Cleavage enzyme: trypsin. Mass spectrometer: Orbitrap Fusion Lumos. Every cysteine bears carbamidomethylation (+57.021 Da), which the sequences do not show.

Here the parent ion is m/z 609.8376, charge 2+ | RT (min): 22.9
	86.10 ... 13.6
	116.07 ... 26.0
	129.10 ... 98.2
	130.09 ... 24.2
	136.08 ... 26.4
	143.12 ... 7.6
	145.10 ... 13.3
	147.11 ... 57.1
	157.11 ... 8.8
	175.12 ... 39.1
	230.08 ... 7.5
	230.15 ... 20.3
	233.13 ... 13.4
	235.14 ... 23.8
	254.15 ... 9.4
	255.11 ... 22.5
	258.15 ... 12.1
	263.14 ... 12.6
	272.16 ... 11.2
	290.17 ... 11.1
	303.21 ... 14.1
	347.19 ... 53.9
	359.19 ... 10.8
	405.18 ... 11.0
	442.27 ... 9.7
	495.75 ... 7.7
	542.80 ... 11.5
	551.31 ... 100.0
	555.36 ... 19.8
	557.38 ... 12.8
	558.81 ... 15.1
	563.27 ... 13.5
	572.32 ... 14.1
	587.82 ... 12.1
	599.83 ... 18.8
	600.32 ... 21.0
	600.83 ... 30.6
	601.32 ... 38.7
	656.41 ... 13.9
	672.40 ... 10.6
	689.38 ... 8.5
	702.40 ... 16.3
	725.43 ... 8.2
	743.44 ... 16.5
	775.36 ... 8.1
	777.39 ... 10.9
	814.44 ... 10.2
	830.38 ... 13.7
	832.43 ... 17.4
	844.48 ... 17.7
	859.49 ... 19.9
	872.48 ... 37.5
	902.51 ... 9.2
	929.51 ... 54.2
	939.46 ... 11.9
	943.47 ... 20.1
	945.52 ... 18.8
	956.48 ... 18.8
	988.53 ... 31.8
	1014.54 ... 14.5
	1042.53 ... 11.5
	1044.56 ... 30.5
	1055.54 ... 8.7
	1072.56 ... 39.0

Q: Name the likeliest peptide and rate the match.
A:
- RATILTSEGE[Methyl]K	highly likely, 90%

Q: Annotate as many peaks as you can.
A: [(86.10, "immonium L/I"), (129.10, "y1-H2O"), (130.09, "y1-NH3"), (147.11, "y1"), (272.16, "y2-H2O"), (290.17, "y2"), (347.19, "y3"), (442.27, "b4"), (555.36, "b5"), (563.27, "y5"), (600.83, "precursor-H2O++"), (601.32, "precursor-NH3++"), (656.41, "b6"), (725.43, "b7-H2O"), (743.44, "b7"), (777.39, "y7"), (844.48, "a8"), (872.48, "b8"), (929.51, "b9"), (1044.56, "y10-H2O"), (1055.54, "b10-NH3"), (1072.56, "b10")]

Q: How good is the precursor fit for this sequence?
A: The mass error is -0.8 ppm, as the calculated m/z is 609.8381.

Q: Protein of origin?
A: Protein QmcA (CTM62_08625, A0A2D3L865), residues 199 to 209 (shared; other genes: 5).

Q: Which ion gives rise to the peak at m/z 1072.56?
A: The signal at m/z 1072.56 is annotated b10: the first 10 residues (RATILTSEGE), charge 1+.